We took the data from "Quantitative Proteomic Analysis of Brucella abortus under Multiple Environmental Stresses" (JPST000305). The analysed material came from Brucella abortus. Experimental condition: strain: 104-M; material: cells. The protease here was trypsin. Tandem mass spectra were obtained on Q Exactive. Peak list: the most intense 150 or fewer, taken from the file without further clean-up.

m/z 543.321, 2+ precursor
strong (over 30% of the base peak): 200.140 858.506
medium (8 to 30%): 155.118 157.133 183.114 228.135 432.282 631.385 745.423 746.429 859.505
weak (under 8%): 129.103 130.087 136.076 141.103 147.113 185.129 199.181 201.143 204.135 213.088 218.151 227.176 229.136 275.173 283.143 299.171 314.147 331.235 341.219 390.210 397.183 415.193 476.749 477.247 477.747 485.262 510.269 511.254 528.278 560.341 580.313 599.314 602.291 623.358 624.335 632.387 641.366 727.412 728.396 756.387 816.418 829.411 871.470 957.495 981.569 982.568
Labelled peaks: y1 +K (147.113), y2 +A (218.151), y3 +L (331.235), y4 +T (432.282), y5 +Q (560.341), y6 +A (631.385), y7 +N (745.423), y8 +I (858.506), b2 +NI (228.135), b3 +I (341.219), y1-H2O (129.103), y1-NH3 (130.087), y7-H2O (727.412), y7-NH3 (728.396), a2 (200.140), int. LA-CO (157.133), int. LA (185.129), int. II-CO (199.181), int. II (227.176), int. INA (299.171), int. NAQ (314.147), int. NAQT (415.193), a2 iso1 (201.143), b2 iso1 (229.136), y6 iso1 (632.387), y7 iso1 (746.429), y8 iso1 (859.505)
Likeliest peptide: NIINAQTLAK 0.99
PTMs: none; Explained intensity: 74%; Cleavages seen: 8 of 9; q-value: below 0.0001; Protein: D-3-phosphoglycerate dehydrogenase (serA-1, Q57BJ5); Residues: 213-222; Taxon: Brucella abortus; Observed mass: 1084.627 Da